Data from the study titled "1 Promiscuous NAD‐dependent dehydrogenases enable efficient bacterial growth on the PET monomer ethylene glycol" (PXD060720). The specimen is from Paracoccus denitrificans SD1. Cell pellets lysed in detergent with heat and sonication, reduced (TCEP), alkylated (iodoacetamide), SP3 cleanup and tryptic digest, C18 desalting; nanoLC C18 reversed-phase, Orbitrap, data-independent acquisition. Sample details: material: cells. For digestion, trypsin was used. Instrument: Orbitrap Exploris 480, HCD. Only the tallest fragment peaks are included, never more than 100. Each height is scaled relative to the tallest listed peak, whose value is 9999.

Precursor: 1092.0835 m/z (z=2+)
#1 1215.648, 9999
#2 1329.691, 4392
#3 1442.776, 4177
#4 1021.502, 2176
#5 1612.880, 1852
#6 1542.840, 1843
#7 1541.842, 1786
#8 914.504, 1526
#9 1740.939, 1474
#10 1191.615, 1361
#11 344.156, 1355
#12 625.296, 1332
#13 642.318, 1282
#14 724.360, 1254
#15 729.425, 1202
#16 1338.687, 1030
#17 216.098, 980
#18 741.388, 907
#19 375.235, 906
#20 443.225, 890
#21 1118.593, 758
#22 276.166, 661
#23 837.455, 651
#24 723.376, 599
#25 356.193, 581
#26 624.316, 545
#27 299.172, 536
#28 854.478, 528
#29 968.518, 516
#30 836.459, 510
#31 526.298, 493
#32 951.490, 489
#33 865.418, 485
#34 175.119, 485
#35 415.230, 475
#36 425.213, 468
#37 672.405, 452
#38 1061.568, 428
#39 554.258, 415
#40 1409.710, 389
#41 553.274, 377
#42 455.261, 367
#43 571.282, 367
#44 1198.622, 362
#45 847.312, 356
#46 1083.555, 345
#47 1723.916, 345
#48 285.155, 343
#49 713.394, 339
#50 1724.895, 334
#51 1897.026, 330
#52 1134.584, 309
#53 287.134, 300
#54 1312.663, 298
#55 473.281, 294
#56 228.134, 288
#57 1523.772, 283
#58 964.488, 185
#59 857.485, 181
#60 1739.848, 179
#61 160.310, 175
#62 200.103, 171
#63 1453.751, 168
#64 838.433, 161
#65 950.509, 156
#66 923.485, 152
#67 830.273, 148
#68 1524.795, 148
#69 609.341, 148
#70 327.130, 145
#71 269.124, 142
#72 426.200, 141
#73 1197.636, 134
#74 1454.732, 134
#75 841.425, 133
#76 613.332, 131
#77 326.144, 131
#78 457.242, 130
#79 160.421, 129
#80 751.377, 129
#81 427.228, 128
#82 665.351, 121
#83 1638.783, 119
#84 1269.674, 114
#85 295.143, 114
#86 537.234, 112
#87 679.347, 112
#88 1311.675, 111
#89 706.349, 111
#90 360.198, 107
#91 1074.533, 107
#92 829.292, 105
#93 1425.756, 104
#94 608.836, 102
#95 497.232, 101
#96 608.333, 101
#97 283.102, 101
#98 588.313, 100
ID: NTAGVQAVLNPGFGQGPSIVTR (0.99)
PTMs: none | Theoretical neutral mass: 2182.1495 Da | Backbone bonds with an ion: 18 of 21 | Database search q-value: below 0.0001 | From protein: Amino acid/amide ABC transporter substrate-binding protein, HAAT family (Pden_4797, A1BBG4) | Protein's organism: Paracoccus denitrificans | Neutral mass: 2182.152 Da
What each peak is:
  175.12 y(1)
  200.10 internal QA
  216.10 b(2)
  228.13 internal VQ
  269.12 b(3)-H2O
  276.17 y(2)
  285.16 internal GVQ
  287.13 b(3)
  299.17 internal VQA
  326.14 b(4)-H2O
  327.13 b(4)-NH3
  344.16 b(4)
  356.19 internal AGVQ
  375.24 y(3)
  415.23 a(5)
  425.21 b(5)-H2O
  426.20 b(5)-NH3
  443.23 b(5)
  553.27 b(6)-H2O
  554.26 b(6)-NH3
  571.28 b(6)
  608.33 y(12) 2+
  608.84 y(12) 2+ isotope
  609.34 y(12) 2+ 2nd isotope
  624.32 b(7)-H2O
  625.30 b(7)-NH3
  642.32 b(7)
  665.35 y(13) 2+
  672.41 y(6)
  713.39 a(8)
  723.38 b(8)-H2O
  724.36 b(8)-NH3
  729.43 y(7)
  741.39 b(8)
  836.46 b(9)-H2O
  837.46 b(9)-NH3
  854.48 b(9)
  857.49 y(8)
  914.50 y(9)
  950.51 b(10)-H2O
  951.49 b(10)-NH3
  968.52 b(10)
  1061.57 y(10)
  1118.59 y(11)
  1197.64 y(12)-H2O
  1198.62 y(12)-NH3
  1215.65 y(12)
  1311.68 y(13)-H2O
  1312.66 y(13)-NH3
  1329.69 y(13)
  1425.76 y(14)-NH3
  1442.78 y(14)
  1454.73 b(15)
  1541.84 y(15)
  1542.84 y(15) isotope
  1612.88 y(16)
  1723.92 y(17)-NH3
  1740.94 y(17)
  1897.03 y(19)
Likely interfering peptide: DSNETDNAFGIGVNYDLGGAR, 2+, precursor 1092.99. Ions: y(4) 360.20, y(5) 473.28, y(6) 588.31, y(7) 751.38, y(8) 865.42, y(9) 964.49, y(10) 1021.50, y(11) 1134.58, y(12) 1191.62, y(13) 1338.69, y(14) 1409.71, y(16) 1638.78